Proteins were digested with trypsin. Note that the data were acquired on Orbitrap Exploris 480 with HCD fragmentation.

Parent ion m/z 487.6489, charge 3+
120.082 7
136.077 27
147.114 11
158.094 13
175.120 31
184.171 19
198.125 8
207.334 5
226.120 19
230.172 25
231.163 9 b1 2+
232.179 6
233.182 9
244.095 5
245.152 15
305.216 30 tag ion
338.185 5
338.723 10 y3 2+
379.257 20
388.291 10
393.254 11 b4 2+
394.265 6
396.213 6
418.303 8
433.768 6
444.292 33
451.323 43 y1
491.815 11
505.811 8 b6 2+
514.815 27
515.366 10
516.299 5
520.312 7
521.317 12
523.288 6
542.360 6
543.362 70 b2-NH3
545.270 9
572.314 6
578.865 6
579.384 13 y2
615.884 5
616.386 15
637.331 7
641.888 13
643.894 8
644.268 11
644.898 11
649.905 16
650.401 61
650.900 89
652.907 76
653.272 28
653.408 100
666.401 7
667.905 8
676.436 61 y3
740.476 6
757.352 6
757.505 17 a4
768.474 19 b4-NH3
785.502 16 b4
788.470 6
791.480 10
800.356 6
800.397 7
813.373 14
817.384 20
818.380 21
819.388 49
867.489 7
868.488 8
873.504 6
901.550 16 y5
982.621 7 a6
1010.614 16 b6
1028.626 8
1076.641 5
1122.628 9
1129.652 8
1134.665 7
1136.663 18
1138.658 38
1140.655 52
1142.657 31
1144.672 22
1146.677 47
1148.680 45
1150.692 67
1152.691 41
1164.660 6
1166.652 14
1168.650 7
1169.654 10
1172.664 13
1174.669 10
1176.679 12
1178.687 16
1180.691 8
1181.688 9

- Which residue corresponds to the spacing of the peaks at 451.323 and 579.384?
  Here the gap is 128.061, a match for glutamine (Q) with its residue mass of 128.059.

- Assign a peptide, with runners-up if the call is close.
  - (+304.21)-RVPQPQK(+304.21) | 0.98

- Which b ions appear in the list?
  b1, b4 and b6.

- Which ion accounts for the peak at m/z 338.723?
  m/z 338.723 is y3 2+: the last 3 residues (PQK), charge 2+.

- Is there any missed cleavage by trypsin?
  No cut occurred after R1, so the count is 1.